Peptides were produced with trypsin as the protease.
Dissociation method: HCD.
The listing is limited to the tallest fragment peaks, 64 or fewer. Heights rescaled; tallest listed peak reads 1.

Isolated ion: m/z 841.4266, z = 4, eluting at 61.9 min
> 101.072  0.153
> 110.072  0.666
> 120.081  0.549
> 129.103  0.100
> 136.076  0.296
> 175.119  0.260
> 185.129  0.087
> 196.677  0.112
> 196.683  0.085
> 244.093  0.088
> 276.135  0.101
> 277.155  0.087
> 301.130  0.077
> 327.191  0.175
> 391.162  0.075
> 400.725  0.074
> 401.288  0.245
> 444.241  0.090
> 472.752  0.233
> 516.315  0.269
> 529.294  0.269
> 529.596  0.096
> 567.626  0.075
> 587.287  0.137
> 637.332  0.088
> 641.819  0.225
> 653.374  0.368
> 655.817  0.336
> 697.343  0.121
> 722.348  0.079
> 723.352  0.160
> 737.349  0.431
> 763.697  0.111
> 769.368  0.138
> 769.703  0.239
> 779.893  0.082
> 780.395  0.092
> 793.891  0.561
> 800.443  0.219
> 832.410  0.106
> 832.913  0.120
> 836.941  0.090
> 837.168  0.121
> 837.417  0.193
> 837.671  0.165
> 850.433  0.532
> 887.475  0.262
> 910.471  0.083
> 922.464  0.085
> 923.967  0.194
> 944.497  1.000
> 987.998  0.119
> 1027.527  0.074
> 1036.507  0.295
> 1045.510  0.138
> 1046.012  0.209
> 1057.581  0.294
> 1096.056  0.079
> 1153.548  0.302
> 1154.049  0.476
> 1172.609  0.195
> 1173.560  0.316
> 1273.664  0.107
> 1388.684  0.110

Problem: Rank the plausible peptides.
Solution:
#1 ARTYTETVNHHYLLFQDTDLGSFHDLLR | very high, 99%

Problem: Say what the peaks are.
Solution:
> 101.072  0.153 [imm(Q)]
> 110.072  0.666 [imm(H)]
> 120.081  0.549 [imm(F)]
> 129.103  0.100 [n/a]
> 136.076  0.296 [imm(Y)]
> 175.119  0.260 [y1]
> 185.129  0.087 [n/a]
> 196.677  0.112 [n/a]
> 196.683  0.085 [n/a]
> 244.093  0.088 [internal QD]
> 276.135  0.101 [internal FQ]
> 277.155  0.087 [internal YL]
> 301.130  0.077 [internal HY]
> 327.191  0.175 [y5(2+)]
> 391.162  0.075 [internal FQD]
> 400.725  0.074 [y6(2+)]
> 401.288  0.245 [y3]
> 444.241  0.090 [y7(2+)]
> 472.752  0.233 [y8(2+)]
> 516.315  0.269 [y4]
> 529.294  0.269 [y9(2+)]
> 529.596  0.096 [b13(3+)]
> 567.626  0.075 [n/a]
> 587.287  0.137 [b10(2+)]
> 637.332  0.088 [y11(2+)]
> 641.819  0.225 [n/a]
> 653.374  0.368 [y5]
> 655.817  0.336 [b11(2+)]
> 697.343  0.121 [b17(3+)]
> 722.348  0.079 [b6]
> 723.352  0.160 [n/a]
> 737.349  0.431 [b12(2+)]
> 763.697  0.111 [n/a]
> 769.368  0.138 [b19(3+)]
> 769.703  0.239 [b19(3+)+i]
> 779.893  0.082 [n/a]
> 780.395  0.092 [n/a]
> 793.891  0.561 [b13(2+)]
> 800.443  0.219 [y6]
> 832.410  0.106 [y14(2+)]
> 832.913  0.120 [y14(2+)+i]
> 836.941  0.090 [n/a]
> 837.168  0.121 [precursor-NH3(4+)]
> 837.417  0.193 [precursor-NH3(4+)+i]
> 837.671  0.165 [precursor-NH3(4+)+2i]
> 850.433  0.532 [b14(2+)]
> 887.475  0.262 [y7]
> 910.471  0.083 [n/a]
> 922.464  0.085 [b8]
> 923.967  0.194 [b15(2+)]
> 944.497  1.000 [y8]
> 987.998  0.119 [b16(2+)]
> 1027.527  0.074 [n/a]
> 1036.507  0.295 [b9]
> 1045.510  0.138 [b17(2+)]
> 1046.012  0.209 [b17(2+)+i]
> 1057.581  0.294 [y9]
> 1096.056  0.079 [n/a]
> 1153.548  0.302 [b19(2+)]
> 1154.049  0.476 [b19(2+)+i]
> 1172.609  0.195 [y10]
> 1173.560  0.316 [b10]
> 1273.664  0.107 [y11]
> 1388.684  0.110 [y12]

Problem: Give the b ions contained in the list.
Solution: b6, b8, b9, b10, b11, b12, b13, b14, b15, b16, b17 and b19.